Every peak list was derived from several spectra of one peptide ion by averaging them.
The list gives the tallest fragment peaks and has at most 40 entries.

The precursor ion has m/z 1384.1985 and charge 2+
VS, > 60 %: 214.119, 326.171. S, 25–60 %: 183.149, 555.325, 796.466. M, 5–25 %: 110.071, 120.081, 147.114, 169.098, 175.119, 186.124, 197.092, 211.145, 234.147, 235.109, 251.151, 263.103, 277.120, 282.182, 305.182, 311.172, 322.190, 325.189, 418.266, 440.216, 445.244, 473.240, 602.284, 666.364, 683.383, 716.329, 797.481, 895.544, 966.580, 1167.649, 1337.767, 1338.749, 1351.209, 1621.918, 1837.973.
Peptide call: VNPIDFEN(+0.98)SEGNLGLSNAVLQHLASK, 0.98
Modifications: deamidation on N8
Share of listed intensity explained: 91%
Cleavages seen: 15 of 25
Protein: Adenylosuccinate lyase (purB, P0AB89)
Assignments:
110.07	H immonium
120.08	F immonium
147.11	y1+
183.15	internal PI-CO
186.12	a2+
197.09	b2-NH3+
211.15	internal PI
214.12	b2+
234.15	y2+
235.11	internal DF-CO
251.15	internal HL
263.10	internal DF
277.12	internal FE
305.18	y3+
311.17	b3+
322.19	internal HLA
325.19	internal NPI
326.17	internal PID
418.27	y4+
440.22	internal NPID
473.24	internal PIDF
555.33	y5+
602.28	internal PIDFE
666.36	y6-NH3+
683.38	y6+
796.47	y7+
797.48	y7+ M+1
895.54	y8+
966.58	y9+
1167.65	y11+
1337.77	y13+
1338.75	y13+ M+1
1621.92	y16+
1837.97	y18+

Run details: Taxon: Escherichia coli. Note that fragmentation was by HCD.